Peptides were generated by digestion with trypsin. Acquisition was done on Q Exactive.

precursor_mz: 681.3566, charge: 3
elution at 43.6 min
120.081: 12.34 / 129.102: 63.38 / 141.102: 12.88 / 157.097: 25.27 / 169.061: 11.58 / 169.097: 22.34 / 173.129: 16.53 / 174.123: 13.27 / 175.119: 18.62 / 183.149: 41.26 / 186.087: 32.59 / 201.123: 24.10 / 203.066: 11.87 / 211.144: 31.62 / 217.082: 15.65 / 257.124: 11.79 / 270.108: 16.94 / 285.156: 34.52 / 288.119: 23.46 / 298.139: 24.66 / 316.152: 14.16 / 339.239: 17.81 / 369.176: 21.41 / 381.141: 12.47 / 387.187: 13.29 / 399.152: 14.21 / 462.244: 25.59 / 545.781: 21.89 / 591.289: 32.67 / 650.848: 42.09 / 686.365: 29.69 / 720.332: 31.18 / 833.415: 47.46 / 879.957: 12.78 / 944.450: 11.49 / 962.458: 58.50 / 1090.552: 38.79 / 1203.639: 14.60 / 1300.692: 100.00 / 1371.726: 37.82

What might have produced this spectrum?
VGQADTVAPLKELEEWTR
Confidence: 0.99

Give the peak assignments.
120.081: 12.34 none / 129.102: 63.38 a2 / 141.102: 12.88 int. AP-CO / 157.097: 25.27 b2 / 169.061: 11.58 none / 169.097: 22.34 int. AP / 173.129: 16.53 int. TV-CO / 174.123: 13.27 none / 175.119: 18.62 y1 / 183.149: 41.26 int. PL-CO / 186.087: 32.59 int. GQ / 201.123: 24.10 int. TV / 203.066: 11.87 none / 211.144: 31.62 int. PL / 217.082: 15.65 int. DT / 257.124: 11.79 int. GQA / 270.108: 16.94 int. ADT-H2O / 285.156: 34.52 b3 / 288.119: 23.46 int. ADT / 298.139: 24.66 int. DTV-H2O / 316.152: 14.16 int. DTV / 339.239: 17.81 int. PLK / 369.176: 21.41 none / 381.141: 12.47 none / 387.187: 13.29 int. ADTV / 399.152: 14.21 none / 462.244: 25.59 y3 / 545.781: 21.89 y8^2+ / 591.289: 32.67 y4 / 650.848: 42.09 y10^2+ / 686.365: 29.69 y11^2+ / 720.332: 31.18 y5 / 833.415: 47.46 y6 / 879.957: 12.78 none / 944.450: 11.49 y7-H2O / 962.458: 58.50 y7 / 1090.552: 38.79 y8 / 1203.639: 14.60 y9 / 1300.692: 100.00 y10 / 1371.726: 37.82 y11

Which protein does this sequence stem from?
FAD dependent oxidoreductase (CC77DRAFT_1031050, A0A177DMK7, Alternaria alternata), residues 329 to 346.

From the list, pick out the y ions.
y1, y3, y4, y5, y6, y7, y8, y9, y10 and y11.

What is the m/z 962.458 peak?
Ion: y7. m/z: 962.458. Corresponds to the last 7 residues (ELEEWTR), charge 1+.